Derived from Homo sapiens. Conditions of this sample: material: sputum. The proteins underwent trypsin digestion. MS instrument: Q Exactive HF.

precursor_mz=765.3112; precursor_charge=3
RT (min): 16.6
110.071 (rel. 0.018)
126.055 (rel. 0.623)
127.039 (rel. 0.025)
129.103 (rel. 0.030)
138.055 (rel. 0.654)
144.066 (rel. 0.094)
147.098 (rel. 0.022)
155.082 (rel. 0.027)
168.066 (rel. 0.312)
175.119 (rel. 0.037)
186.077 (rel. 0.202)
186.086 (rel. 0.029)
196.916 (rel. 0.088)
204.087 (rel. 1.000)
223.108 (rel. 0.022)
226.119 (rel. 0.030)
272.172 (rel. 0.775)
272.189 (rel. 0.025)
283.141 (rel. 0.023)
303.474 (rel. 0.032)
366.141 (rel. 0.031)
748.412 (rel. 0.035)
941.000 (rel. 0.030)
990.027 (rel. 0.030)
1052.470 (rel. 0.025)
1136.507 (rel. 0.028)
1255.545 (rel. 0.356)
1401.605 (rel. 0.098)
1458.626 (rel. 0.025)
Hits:
  SYN[+1241.4545]DSVDPR - fairly high, 90%
Mods: an N-glycan of composition HexNAc3Hex3Fuc1 on N3
Chemical formula: C91H144N16O52
Theoretical neutral mass: 2292.9116 Da
Intensity explained: 77%
Bond coverage: 2 of 8
Protein's organism: Homo sapiens
Precursor neutral mass: 2292.912 Da
Ion assignments: 175.12: y1, 272.17: y2, 223.11: a2, 138.06: HexNAc fragment oxonium, 144.07: HexNAc fragment oxonium, 168.07: HexNAc-2H2O oxonium, 186.08: HexNAc-H2O oxonium, 204.09: HexNAc oxonium, 366.14: HexHexNAc oxonium, 1052.47: Y0, 1255.55: Y1, 1401.61: Y1+Fuc, 1458.63: Y2